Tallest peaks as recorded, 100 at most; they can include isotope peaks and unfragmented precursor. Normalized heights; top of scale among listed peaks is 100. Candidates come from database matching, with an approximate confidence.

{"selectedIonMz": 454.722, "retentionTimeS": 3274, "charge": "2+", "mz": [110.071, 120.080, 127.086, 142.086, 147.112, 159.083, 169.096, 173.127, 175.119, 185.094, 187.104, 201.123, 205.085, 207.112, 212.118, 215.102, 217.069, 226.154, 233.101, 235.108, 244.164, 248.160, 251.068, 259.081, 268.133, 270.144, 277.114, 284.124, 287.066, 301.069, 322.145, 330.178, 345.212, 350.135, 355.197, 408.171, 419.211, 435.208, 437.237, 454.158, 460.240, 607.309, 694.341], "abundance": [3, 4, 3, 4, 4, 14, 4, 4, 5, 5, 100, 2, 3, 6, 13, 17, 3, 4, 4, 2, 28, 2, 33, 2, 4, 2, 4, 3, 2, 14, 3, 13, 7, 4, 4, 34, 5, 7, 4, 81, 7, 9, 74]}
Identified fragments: a2 (187.10), y6 (694.34), y2 (244.16), b2 (215.10), y5 (607.31), y3 (345.21), y4 (460.24), int. SF-CO (207.11), y2-H2O (226.15), y1 (147.11), imm(F) (120.08), int. SFD (350.14), b3-H2O (284.12), int. SF (235.11)
Interpretation: DVSFDTPK, probability 0.99
Modifications: none | Formula: C40H61N9O15 | Theoretical neutral mass: 907.4287 Da | Share of listed intensity explained: 49% | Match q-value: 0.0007 | Observed mass: 907.429 Da

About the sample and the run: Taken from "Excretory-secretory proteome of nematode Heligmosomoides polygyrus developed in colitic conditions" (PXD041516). Species sampled: Heligmosomoides polygyrus bakeri. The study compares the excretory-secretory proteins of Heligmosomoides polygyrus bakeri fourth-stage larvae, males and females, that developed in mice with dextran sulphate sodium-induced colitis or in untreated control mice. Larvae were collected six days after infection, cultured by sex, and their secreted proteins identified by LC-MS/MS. Recorded for this sample: material: excretory-secretory products; time: L4 stage (6 days post infection). Digested with trypsin. MS/MS acquired on LTQ Orbitrap Elite.